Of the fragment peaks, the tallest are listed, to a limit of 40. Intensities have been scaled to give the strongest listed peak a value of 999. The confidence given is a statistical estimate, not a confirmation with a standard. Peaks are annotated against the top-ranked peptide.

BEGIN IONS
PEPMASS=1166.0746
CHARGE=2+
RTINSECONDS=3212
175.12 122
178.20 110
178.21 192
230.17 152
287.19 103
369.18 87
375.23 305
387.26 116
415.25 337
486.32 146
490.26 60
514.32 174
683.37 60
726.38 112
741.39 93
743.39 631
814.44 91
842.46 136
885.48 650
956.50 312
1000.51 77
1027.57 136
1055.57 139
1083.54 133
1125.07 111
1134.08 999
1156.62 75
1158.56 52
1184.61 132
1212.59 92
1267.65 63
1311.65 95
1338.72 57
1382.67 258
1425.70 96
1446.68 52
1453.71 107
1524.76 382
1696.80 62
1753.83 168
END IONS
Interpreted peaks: y_1 +R at 175.12, y_3 +LS at 375.23, y_4 +D at 490.26, y_8 at 814.44, y_9 +A at 885.48, y_10 +D at 1000.51, b_1 +[TMT6plex]-G at 287.19, b_2 +Q at 415.25, b_3 +V at 514.32, b_6 +GGD at 743.39, b_7 +V at 842.46, b_8 +N at 956.50, b_9 +V at 1055.57, b_10 +E at 1184.61, b_12 +M[Oxidation]D at 1446.68, y_11-CH4SO at 1083.54, y_12-CH4SO at 1212.59, y_13-CH4SO at 1311.65, y_14-CH4SO at 1425.70, y_15-CH4SO at 1524.76, y_18-CH4SO at 1753.83, b_11-CH4SO at 1267.65, b_12-CH4SO at 1382.67, b_13-CH4SO at 1453.71, a_2 at 387.26, a_3 at 486.32, a_9 at 1027.57, a_10 at 1156.62, precursor-CH4SO^2 at 1134.08, internal PGVD at 369.18, intact tag at 230.17
Best candidate: [TMT6plex]-GQVGGDVNVEM[Oxidation]DAAPGVDLSR
ID confidence: 99%
Mods: a TMT 6/10/11-plex tag on the N-terminus and oxidation on M11
Chemical formula: C93[13C]4H160N27[15N]O36S
Calculated mass: 2330.1375 Da
Matched intensity: 88%
Backbone bonds with an ion: 14 of 20
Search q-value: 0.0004
Neutral mass: 2330.135 Da
Order not shown by the fragments: G4-D6, A14-V17, L19-S20

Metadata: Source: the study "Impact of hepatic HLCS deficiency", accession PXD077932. Origin (species): Mus musculus. Recorded for this sample: run type: fraction series; material: liver; genotype: Hlcs floxed; time: 24 h fasted; tmt mix: eGFP-injected control and iCre-injected Hlcs liver knockout; fraction: 8. Proteins were cut into peptides with trypsin. Acquired on Orbitrap Fusion Lumos with HCD.